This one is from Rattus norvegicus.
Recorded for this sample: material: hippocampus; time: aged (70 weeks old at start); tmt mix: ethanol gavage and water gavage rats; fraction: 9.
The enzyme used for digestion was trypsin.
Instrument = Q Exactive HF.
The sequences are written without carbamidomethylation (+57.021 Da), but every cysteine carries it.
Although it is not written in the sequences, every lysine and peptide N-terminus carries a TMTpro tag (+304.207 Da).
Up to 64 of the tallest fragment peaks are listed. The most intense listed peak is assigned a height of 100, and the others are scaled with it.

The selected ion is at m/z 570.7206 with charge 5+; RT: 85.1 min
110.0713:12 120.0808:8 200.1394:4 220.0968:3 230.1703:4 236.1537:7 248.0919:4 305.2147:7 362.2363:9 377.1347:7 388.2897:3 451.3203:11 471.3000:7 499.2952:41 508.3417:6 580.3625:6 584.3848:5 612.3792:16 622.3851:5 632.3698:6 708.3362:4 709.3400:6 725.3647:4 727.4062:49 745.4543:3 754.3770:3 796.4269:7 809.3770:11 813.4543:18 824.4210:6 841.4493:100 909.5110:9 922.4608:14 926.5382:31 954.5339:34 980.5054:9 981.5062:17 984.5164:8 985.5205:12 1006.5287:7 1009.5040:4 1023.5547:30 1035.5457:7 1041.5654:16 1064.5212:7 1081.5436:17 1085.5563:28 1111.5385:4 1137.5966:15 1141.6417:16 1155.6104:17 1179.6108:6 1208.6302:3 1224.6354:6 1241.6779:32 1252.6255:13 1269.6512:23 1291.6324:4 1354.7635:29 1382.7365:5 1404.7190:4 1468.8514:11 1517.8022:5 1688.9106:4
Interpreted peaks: 110.0713 [Imm-H] | 305.2147 [intact tag] | 362.2363 [b1] | 451.3203 [y1] | 471.3000 [a2] | 499.2952 [b2] | 508.3417 [y2] | 584.3848 [a3] | 612.3792 [b3] | 622.3851 [y3] | 727.4062 [b4] | 813.4543 [a5] | 824.4210 [b5-NH3] | 841.4493 [b5] | 926.5382 [a6] | 954.5339 [b6] | 1023.5547 [b7-H2O] | 1041.5654 [b7] | 1137.5966 [b8-H2O] | 1155.6104 [b8] | 1241.6779 [y9] | 1252.6255 [b9-NH3] | 1269.6512 [b9] | 1354.7635 [y10] | 1382.7365 [b10]
First choice: GHLDNISNNLLIGAINIENGK and a sodium ion in place of a proton (+21.982 Da), position not fixed by the fragments (good, 90%)
Organism: Rattus norvegicus
Measured neutral mass: 2848.567 Da